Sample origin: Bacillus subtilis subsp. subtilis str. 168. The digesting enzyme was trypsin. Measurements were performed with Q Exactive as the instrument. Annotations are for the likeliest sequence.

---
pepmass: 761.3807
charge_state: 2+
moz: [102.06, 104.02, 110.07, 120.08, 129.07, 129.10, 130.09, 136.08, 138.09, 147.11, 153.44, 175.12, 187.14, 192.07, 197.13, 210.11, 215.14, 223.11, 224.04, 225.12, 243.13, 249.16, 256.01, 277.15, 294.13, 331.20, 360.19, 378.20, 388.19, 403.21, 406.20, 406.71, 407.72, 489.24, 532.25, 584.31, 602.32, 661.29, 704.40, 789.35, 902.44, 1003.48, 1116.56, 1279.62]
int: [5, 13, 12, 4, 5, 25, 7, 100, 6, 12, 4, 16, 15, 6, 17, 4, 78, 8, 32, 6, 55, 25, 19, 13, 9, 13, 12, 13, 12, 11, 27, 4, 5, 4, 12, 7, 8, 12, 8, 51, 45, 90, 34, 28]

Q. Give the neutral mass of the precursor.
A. The calculation (m/z − 1.00728) × 2 returns 1520.747 Da.

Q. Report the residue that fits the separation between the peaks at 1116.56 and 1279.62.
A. Gap: 163.06 | Match: tyrosine (Y) | Residue mass: 163.06

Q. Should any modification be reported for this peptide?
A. None to report.

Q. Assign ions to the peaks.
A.
- y1, 175.12
- y3, 403.21
- y4, 532.25
- y5, 661.29
- y6, 789.35
- y7, 902.44
- y8, 1003.48
- y9, 1116.56
- y10, 1279.62
- b2, 243.13
- b3, 406.20
- b2-H2O, 225.12
- b3-H2O, 388.19
- b5-H2O, 602.32
- a1, 102.06
- a2, 215.14
- a3, 378.20
- internal IY-CO, 249.16
- internal IY, 277.15
- immonium Y, 136.08

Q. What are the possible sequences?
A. EIYLTIQEENNR
Confidence: very high, 99%

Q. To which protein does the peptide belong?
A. Translational regulator CsrA (csrA, P33911), residues 46 to 57.